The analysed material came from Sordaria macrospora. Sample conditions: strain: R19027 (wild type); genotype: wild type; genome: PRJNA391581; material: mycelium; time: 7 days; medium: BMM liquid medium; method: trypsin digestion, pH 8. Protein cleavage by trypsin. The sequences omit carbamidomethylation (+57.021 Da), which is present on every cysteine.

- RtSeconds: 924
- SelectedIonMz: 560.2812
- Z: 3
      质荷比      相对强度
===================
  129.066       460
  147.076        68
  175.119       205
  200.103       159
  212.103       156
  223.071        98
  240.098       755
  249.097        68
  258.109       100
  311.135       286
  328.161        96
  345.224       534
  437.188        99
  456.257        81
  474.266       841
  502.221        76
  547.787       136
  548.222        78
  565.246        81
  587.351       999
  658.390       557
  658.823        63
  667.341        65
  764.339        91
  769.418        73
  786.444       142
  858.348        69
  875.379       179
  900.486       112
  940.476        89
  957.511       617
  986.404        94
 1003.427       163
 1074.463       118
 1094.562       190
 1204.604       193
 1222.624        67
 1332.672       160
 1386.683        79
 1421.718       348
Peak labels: 175.119: y1 +R, 345.224: y3 +GL, 474.266: y4 +E, 587.351: y5 +L, 658.390: y6 +A, 786.444: y7 +Q, 900.486: y8 +N, 957.511: y9 +G, 1094.562: y10 +H, 547.787: y10++, 1222.624: y11 +Q, 1421.718: y13 +AQ, 258.109: b2 +EQ, 456.257: y4-H2O, 769.418: y7-NH3, 940.476: y9-NH3, 1204.604: y11-H2O, 1332.672: y12-H2O, 240.098: b2-H2O, 311.135: b3-H2O, 875.379: b8-H2O, 1003.427: b9-H2O, 502.221: b9-H2O++, 1074.463: b10-H2O, 200.103: QA internal, 328.161: QAQ internal, 437.188: QHGN internal
Proposed peptide: EQAQQHGNQALEGLR [confident, 99%]
Modifications: none
Chemical formula: C68H111N25O25
Calculated mass: 1677.8183 Da
Precursor error: +2.1 ppm
Intensity explained: 83%
Bonds covered: 11 of 14
Species: Sordaria macrospora
Residues whose order the peaks leave open: E1-Q2, A3-Q4, G13-L14